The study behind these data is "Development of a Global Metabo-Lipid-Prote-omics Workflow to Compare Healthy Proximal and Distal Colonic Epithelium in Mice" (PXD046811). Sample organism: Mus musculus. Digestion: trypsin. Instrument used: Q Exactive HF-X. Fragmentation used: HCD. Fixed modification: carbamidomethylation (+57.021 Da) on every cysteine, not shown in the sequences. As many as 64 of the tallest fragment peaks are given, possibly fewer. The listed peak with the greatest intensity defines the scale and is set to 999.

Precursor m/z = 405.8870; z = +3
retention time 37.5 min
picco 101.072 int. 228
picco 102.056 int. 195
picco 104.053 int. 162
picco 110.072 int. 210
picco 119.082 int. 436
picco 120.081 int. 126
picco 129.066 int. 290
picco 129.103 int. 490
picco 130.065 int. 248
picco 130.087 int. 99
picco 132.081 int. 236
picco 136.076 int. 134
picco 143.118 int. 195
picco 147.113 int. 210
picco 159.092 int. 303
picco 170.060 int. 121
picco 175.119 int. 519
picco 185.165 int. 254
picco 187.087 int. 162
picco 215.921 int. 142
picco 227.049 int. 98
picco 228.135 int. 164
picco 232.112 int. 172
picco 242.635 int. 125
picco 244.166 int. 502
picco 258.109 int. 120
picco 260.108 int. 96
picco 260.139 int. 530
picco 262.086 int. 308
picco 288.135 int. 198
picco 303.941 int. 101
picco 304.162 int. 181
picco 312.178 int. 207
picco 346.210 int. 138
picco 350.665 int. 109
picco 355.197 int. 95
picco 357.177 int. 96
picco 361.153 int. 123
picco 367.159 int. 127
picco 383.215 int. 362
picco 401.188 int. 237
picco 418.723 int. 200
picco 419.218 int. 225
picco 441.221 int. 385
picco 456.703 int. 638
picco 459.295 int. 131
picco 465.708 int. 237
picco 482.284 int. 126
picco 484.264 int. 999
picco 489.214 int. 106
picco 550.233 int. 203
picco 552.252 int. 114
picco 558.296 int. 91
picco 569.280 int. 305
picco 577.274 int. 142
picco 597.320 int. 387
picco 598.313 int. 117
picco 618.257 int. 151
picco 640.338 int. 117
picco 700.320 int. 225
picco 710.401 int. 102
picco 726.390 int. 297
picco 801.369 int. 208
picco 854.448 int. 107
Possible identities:
1. KLTGGSNWQPK - 0.90
Mods: none | Molecular formula: C54H86N16O16 | Precursor error: -1.3 ppm | Matched intensity: 15% | Bonds covered: 3 of 10 | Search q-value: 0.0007 | Protein match: Phosphatidylinositol-binding clathrin assembly protein (Picalm, Q7M6Y3) | Organism: Mus musculus | Residues whose order the peaks leave open: K1-N7, W8-Q9
Peak identities: 244.166 y2 | 129.103 y1-18 | 159.092 imm W | 101.072 imm Q | 147.113 y1 | 640.338 b7-18 | 130.087 y1-17 | 355.197 y3-17 | 558.296 y4
Likely co-fragmented peptide: TWETMQHER/3 at m/z 406.52, with 175.119 y1 | 288.135 b2 | 304.162 y2 | 441.221 y3 | 569.280 y4 | 700.320 y5 | 801.369 y6